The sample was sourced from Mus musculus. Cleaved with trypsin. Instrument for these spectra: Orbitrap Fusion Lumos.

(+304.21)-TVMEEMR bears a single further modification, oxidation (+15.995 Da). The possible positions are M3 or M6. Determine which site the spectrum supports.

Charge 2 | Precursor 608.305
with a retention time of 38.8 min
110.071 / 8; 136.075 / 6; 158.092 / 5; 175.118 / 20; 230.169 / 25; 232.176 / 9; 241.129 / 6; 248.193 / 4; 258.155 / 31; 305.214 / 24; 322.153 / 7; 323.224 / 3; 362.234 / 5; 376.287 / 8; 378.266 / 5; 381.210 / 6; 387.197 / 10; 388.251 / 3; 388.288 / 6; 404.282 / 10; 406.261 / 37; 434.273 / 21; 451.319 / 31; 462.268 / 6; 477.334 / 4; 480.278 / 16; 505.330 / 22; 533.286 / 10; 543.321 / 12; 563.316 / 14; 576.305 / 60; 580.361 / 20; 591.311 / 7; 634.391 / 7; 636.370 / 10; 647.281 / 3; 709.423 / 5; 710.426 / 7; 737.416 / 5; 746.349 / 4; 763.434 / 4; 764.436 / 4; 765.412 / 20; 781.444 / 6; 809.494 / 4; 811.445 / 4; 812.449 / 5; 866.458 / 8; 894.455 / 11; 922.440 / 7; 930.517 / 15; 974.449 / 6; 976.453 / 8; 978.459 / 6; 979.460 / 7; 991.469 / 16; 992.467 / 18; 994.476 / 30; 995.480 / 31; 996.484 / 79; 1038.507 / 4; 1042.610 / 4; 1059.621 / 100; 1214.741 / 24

M6 fits b3 at 636.370, b4 at 765.412 and b5 at 894.455; the alternative, M3, fails to. Result: site M6, (+304.21)-TVMEEM(+15.99)R.

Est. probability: 99%
Annotation: 175.118 y1; 322.153 y2; 406.261 b1; 505.330 b2; 636.370 b3; 765.412 b4; 894.455 b5; 158.092 y1-NH3; 258.155 y2-CH4SO; 387.197 y3-CH4SO; 647.281 y5-CH4SO; 746.349 y6-CH4SO; 378.266 a1; 477.334 a2; 737.416 a4; 866.458 a5; 576.305 precursor-CH4SO++; 305.214 cleaved tag